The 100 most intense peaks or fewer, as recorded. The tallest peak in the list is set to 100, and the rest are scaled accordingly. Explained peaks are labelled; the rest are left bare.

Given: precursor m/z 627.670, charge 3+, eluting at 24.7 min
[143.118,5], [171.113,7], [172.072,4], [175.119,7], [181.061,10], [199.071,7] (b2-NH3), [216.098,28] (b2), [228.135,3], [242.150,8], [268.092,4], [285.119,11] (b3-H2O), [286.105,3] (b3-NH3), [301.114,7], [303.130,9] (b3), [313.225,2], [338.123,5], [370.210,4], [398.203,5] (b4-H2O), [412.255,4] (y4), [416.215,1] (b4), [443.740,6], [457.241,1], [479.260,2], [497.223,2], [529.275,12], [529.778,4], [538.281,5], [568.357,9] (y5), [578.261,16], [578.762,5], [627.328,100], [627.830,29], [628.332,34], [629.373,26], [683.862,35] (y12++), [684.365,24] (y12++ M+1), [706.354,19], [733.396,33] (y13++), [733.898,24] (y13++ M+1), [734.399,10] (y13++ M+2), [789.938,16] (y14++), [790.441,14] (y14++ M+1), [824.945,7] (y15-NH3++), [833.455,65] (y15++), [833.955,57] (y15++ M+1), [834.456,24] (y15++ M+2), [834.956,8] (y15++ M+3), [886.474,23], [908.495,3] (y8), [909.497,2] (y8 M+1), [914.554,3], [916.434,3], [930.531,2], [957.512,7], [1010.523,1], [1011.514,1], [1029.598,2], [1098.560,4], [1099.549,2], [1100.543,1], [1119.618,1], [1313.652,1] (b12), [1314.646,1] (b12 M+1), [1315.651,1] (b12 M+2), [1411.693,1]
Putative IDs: {"SQSLVSSQRPQDRPPAK": "high, 90%"}
Chemical formula: C78H133N27O27
Theoretical neutral mass: 1879.9864 Da
Share of listed intensity explained: 52%
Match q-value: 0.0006
Protein match: Histone-lysine N-methyltransferase, H3 lysine-36 specific (Nsd1, O88491)
Location: 2204-2220
Observed mass: 1879.988 Da
Order taken from the database: S1-Q2, S6-R9, P10-D12, P14-K17

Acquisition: Derived from Mus musculus. Proteolysis: trypsin. MS/MS on Q Exactive HF-X, fragmentation by HCD.